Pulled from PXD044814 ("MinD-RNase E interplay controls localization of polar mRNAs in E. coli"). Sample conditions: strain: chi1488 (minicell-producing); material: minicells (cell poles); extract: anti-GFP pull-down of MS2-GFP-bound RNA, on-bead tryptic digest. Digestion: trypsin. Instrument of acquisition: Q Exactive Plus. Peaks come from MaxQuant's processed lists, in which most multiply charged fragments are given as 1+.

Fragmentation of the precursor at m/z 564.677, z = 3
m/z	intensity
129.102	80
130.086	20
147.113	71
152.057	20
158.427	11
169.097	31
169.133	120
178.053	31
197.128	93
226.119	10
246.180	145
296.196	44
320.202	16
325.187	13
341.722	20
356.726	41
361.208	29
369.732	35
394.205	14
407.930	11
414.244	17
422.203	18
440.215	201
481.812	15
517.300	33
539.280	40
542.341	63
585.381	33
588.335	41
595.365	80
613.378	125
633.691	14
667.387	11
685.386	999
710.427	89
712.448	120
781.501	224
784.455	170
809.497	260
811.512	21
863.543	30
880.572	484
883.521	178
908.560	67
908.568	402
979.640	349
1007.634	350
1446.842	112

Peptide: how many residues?
A total of 17 residues.

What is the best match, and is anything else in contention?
{"SRVAKAPVVVPAGVDVK": "almost certain, 99%"}

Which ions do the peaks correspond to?
147.113 is y1; 246.180 is y2; 361.208 is y3; 517.300 is y5; 588.335 is y6; 685.386 is y7; 784.455 is y8; 883.521 is y9; 414.244 is b4; 542.341 is b5; 613.378 is b6; 710.427 is b7; 809.497 is b8; 908.568 is b9; 1007.634 is b10; 1446.842 is b15; 129.102 is y1-H2O; 130.086 is y1-NH3; 595.365 is b6-H2O; 585.381 is a6; 781.501 is a8; 880.572 is a9; 979.640 is a10; 169.097 is AP internal; 169.133 is PV-CO internal; 197.128 is PV internal; 226.119 is PAG internal; 296.196 is PVV internal; 325.187 is VPAG internal; 440.215 is PAGVD internal; 539.280 is PAGVDV internal